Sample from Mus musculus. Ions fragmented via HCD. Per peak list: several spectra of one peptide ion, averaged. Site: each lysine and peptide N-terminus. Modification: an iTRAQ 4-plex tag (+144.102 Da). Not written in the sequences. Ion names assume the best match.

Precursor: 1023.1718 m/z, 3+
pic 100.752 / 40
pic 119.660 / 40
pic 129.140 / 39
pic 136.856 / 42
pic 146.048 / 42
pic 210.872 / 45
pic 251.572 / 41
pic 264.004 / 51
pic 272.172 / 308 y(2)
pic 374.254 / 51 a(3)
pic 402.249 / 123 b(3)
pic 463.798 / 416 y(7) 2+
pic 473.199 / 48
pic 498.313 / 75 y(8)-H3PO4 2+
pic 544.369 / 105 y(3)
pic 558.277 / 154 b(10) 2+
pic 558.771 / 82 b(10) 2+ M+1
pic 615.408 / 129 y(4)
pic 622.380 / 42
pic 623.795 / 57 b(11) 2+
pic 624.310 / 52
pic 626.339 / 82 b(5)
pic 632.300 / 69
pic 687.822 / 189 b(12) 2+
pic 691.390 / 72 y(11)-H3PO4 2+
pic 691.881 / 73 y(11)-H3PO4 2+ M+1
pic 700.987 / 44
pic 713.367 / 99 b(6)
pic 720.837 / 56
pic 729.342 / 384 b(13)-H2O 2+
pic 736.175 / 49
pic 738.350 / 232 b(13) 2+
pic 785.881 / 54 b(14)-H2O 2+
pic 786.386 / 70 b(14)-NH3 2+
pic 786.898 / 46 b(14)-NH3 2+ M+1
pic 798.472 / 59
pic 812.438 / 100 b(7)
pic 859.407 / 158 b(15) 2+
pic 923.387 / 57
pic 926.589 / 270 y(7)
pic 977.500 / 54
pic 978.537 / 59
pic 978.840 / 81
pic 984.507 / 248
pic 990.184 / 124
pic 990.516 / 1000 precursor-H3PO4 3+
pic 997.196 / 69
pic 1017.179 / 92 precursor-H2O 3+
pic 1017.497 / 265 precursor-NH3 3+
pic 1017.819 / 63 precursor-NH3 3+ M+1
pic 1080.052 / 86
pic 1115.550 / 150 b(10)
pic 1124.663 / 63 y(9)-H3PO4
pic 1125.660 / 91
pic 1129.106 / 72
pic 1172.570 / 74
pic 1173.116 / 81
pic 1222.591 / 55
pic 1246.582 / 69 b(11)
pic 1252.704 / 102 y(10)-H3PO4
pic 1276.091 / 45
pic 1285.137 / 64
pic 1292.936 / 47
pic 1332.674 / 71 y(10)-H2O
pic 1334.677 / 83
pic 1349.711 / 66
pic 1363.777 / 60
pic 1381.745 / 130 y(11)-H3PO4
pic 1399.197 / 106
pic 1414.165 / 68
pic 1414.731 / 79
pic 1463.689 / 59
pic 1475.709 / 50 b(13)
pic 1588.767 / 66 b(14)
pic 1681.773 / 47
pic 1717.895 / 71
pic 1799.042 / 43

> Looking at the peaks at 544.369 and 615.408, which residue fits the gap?
The residue matching the gap of 71.039 is alanine (A), residue mass 71.037.

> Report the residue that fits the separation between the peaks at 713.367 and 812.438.
The interval measures 99.071 and matches valine (V), residue mass 99.068.

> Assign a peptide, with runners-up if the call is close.
SGISHSVTSDMQTIEQES[Phospho]PTLAKPR
Estimated confidence: 99%

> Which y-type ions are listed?
y2, y3, y4 and y7.